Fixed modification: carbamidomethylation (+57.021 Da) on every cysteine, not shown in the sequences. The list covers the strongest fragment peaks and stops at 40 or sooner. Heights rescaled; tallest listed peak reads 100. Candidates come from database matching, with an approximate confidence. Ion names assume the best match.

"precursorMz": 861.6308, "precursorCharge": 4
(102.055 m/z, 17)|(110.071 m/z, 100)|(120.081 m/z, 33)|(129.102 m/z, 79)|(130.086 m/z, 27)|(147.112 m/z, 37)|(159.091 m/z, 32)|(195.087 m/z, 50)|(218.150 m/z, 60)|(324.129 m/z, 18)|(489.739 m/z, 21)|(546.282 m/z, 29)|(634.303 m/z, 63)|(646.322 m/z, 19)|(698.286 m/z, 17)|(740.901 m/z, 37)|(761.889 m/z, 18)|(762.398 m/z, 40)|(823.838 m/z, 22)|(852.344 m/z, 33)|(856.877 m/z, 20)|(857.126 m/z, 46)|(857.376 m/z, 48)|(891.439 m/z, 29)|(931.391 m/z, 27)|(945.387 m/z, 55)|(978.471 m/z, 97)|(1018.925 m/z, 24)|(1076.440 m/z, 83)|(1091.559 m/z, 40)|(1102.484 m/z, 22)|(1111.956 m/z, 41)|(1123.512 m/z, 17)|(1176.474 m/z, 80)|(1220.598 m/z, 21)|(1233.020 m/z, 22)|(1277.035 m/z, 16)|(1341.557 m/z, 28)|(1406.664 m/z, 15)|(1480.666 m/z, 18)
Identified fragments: y1+ +K (147.112); y2+ +A (218.150); y6+ (634.303); y7+ +K (762.398); y8+ +E (891.439); y9+ +S (978.471); y9++ (489.739); y10+ +L (1091.559); y10++ (546.282); y11+ +E (1220.598); y12++ +A (646.322); y13+ +D (1406.664); y28+++ (1102.484); b2+ +HG (195.087); b3+ +E (324.129); b6+ +STW (698.286); b13++ (823.838); b14++ +G (852.344); b15++ +W (945.387); b16++ +F (1018.925); b17++ +D (1076.440); b18++ +A (1111.956); b19++ +E (1176.474); b20++ +L (1233.020); y1-H2O+ (129.102); y1-NH3+ (130.086); prec-H2O++++ (856.877); prec-NH3++++ (857.126); E immonium (102.055); H immonium (110.071); F immonium (120.081); W immonium (159.091); prec-NH3++++ isotope (857.376)
ID: HGESTWNQENRFCGWFDAELSEKGTEEAK as its M+1 isotope (confidence 0.99)
Elemental formula: C148H212N42O52S | Theoretical neutral mass: 3441.4956 Da | Intensity explained: 89% | From protein: Phosphoglycerate mutase 2 (PGAM2, P15259) | Protein positions: 11-39 | Species: Homo sapiens | Order not fixed by the main ion series: S4-W6, N7-C13, G24-E27

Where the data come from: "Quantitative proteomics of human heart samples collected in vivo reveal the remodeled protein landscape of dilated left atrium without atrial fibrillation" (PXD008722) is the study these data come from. The sample derives from Homo sapiens. Experimental condition: material: right atrium biopsy; clinical group: mitral valve regurgitation; fraction: 12. Proteolysis was carried out with trypsin. For these measurements the instrument was Q Exactive and fragmentation was done by HCD.